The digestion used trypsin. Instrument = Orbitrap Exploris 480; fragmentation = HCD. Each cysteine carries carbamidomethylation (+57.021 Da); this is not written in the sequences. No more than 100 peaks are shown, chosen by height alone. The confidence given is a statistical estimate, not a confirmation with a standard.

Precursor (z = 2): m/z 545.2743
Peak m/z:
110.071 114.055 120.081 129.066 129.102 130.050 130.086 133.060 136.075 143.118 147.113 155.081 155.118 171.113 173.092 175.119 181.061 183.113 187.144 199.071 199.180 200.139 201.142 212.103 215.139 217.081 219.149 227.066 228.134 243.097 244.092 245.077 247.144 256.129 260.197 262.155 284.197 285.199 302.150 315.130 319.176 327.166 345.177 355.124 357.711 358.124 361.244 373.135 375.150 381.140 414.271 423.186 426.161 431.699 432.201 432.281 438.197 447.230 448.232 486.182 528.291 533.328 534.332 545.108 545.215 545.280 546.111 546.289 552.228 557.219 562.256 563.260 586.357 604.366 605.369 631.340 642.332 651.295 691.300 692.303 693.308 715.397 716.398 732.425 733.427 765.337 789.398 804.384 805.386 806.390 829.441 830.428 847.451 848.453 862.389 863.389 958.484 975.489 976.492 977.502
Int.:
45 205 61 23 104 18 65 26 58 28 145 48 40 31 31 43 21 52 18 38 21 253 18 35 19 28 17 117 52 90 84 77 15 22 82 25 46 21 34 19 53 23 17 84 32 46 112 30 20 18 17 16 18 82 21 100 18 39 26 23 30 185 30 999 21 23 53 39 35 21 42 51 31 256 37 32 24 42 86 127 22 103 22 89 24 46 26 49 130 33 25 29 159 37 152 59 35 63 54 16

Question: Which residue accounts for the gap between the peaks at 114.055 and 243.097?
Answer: The spacing of 129.042 matches glutamate (E), whose residue mass is 129.043.

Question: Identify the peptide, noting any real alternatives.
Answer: (+42.01)-AEDQATATLK
Match probability: 99%
Other candidates: none close

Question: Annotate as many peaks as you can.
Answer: 114.055 b1, 129.102 y1-H2O, 130.086 y1-NH3, 147.113 y1, 243.097 b2, 260.197 y2, 315.130 internal DQA, 345.177 internal ATAT, 355.124 internal EDQ-H2O, 357.711 y7-H2O++, 358.124 b3, 361.244 y3, 373.135 internal EDQ, 414.271 y4-H2O, 432.281 y4, 486.182 b4, 533.328 y5, 534.332 y5 13C, 557.219 b5, 586.357 y6-H2O, 604.366 y6, 605.369 y6 13C, 715.397 y7-NH3, 716.398 y7-NH3 13C, 732.425 y7, 733.427 y7 13C, 829.441 y8-H2O, 830.428 y8-NH3, 847.451 y8, 848.453 y8 13C, 958.484 y9-H2O
Probable second peptide in the scan: LGIIEDASNR, 2+, precursor 544.29. Ions: 171.113 b2, 175.119 y1, 284.197 b3, 447.230 y4, 562.256 y5, 691.300 y6, 804.384 y7